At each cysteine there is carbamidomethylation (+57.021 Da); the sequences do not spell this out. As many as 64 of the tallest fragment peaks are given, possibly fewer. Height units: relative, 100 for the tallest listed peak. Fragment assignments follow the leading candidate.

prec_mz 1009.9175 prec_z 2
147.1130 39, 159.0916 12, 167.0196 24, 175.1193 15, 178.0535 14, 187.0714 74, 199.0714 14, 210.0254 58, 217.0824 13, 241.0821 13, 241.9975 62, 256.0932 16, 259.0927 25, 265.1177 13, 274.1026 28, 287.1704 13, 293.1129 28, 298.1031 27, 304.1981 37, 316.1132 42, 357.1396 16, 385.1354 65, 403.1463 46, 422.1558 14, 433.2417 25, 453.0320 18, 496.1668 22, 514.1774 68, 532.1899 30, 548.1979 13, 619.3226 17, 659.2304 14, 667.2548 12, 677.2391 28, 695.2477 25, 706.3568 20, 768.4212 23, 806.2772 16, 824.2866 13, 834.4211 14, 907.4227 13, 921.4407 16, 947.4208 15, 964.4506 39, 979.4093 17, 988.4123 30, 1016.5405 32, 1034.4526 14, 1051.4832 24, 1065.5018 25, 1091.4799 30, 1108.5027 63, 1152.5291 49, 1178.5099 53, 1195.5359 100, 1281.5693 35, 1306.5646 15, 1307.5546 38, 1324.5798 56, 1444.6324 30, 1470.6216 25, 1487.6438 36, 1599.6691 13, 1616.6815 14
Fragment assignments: {"147.1130": "y(1)+ +K", "304.1981": "y(2)+ +R[Deamidated]", "433.2417": "y(3)+ +E", "619.3226": "y(4)+ +W", "706.3568": "y(5)+ +S", "907.4227": "y(7)+ +SN", "964.4506": "y(8)+ +G", "1051.4832": "y(9)+ +S", "1108.5027": "y(10)+ +G", "1195.5359": "y(11)+ +S", "1324.5798": "y(12)+ +E", "1487.6438": "y(13)+ +Y", "1616.6815": "y(14)+ +E", "217.0824": "b(2)+ +ES", "274.1026": "b(3)+ +G", "403.1463": "b(4)+ +E", "532.1899": "b(5)+ +E", "695.2477": "b(6)+ +Y", "287.1704": "y(2)-NH3+", "947.4208": "y(8)-NH3+", "1034.4526": "y(9)-NH3+", "1091.4799": "y(10)-NH3+", "1178.5099": "y(11)-NH3+", "1306.5646": "y(12)-H2O+", "1307.5546": "y(12)-NH3+", "1470.6216": "y(13)-NH3+", "1599.6691": "y(14)-NH3+", "199.0714": "b(2)-H2O+", "256.0932": "b(3)-H2O+", "385.1354": "b(4)-H2O+", "514.1774": "b(5)-H2O+", "677.2391": "b(6)-H2O+", "667.2548": "a(6)+", "187.0714": "internal GE", "241.0821": "internal EE-H2O", "259.0927": "internal EE", "265.1177": "internal EY-CO", "293.1129": "internal EY", "298.1031": "internal GEE-H2O", "316.1132": "internal GEE", "422.1558": "internal EEY", "159.0916": "imm. W"}
Best hit: ESGEEYESGSGSNSWER[Deamidated]K
Reliability: 0.90
Other candidates: none close
Modified residues: citrullination on R17
Error: +3.3 ppm
Matched intensity: 70%
Bonds covered: 15 of 17
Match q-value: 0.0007
Source protein: Filaggrin-2 (FLG2, Q5D862)
Organism: Homo sapiens
Measured neutral mass: 2017.820 Da
Order taken from the database: E1-S2, S12-N13

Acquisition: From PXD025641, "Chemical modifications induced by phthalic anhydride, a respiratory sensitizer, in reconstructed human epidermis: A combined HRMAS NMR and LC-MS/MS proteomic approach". Organism(s): Homo sapiens. Recorded for this sample: material: reconstructed human epidermis. For digestion, trypsin was used. Spectra from Q Exactive HF.